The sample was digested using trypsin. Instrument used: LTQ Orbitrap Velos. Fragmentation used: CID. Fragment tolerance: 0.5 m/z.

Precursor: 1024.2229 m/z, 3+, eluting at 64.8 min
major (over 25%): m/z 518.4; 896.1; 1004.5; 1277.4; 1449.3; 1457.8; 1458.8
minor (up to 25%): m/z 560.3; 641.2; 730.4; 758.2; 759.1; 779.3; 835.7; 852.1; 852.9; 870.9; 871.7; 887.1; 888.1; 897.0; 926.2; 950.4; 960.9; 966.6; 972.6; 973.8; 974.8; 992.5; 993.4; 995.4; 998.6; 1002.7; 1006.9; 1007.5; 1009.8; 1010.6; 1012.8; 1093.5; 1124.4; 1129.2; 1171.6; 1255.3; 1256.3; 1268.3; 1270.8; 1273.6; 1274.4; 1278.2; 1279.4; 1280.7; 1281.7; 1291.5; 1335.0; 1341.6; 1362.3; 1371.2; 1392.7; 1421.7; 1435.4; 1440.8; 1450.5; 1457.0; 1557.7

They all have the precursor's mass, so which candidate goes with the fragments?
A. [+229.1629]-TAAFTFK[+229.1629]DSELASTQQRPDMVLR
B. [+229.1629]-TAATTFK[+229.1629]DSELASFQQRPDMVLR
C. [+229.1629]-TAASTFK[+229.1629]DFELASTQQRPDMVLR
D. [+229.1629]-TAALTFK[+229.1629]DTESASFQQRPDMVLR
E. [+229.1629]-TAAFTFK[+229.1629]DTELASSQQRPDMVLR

Result: C, [+229.1629]-TAASTFK[+229.1629]DFELASTQQRPDMVLR. Matched b and y ion counts: 12 for A, 8 for B, 17 for C, 8 for D and 8 for E.

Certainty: very high
Explained peaks: y4 = 518.4, b4 = 560.3, y6 = 730.4, y13++ = 758.2, b11++ = 835.7, y15++ = 896.1, b22+++ = 966.6, b16++ = 1093.5, b17++ = 1171.6, y19++ = 1256.3, b19-H2O++ = 1268.3, b19++ = 1277.4, b8 = 1280.7, b8 isotope = 1281.7, y22++ = 1371.2, b21++ = 1392.7